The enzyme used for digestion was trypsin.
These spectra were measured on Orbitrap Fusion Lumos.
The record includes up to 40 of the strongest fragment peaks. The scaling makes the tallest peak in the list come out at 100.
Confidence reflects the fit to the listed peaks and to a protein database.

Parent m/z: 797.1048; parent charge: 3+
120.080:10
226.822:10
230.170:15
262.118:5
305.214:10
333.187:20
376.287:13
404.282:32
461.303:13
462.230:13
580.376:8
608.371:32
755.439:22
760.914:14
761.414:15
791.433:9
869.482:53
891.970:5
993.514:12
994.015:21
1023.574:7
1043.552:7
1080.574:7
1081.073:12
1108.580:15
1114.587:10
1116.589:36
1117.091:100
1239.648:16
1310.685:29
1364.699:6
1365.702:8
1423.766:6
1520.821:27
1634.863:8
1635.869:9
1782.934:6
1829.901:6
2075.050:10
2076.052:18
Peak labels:
333.187	y(3) +GTR
462.230	y(4) +E
1023.574	y(6) +K[TMTpro]E
1239.648	y(8) +SE
1310.685	y(9) +A
1423.766	y(10) +I
1520.821	y(11) +P
760.914	y(11)++
1634.863	y(12) +N
993.514	y(15)++ +GFF
404.282	b(1) +[TMTpro]-V
461.303	b(2) +G
608.371	b(3) +F
755.439	b(4) +F
869.482	b(5) +N
376.287	a(1)
580.376	a(3)
791.433	parent-NH3+++
262.118	int(FN)
120.080	Imm-F
305.214	intact tag
761.414	y(11)++ 13C
994.015	y(15)++ 13C
1635.869	y(12) 13C
Assignment: [TMTpro]-VGFFNPIASEK[TMTpro]EEGTR
Certainty: very high, 99%
Chemical formula: C95[13C]14H171N23[15N]4O32
Monoisotopic mass: 2388.2935 Da
Cleavages seen: 11 of 15
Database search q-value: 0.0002
Order taken from the database: S9-E10, K11-E12, G14-R16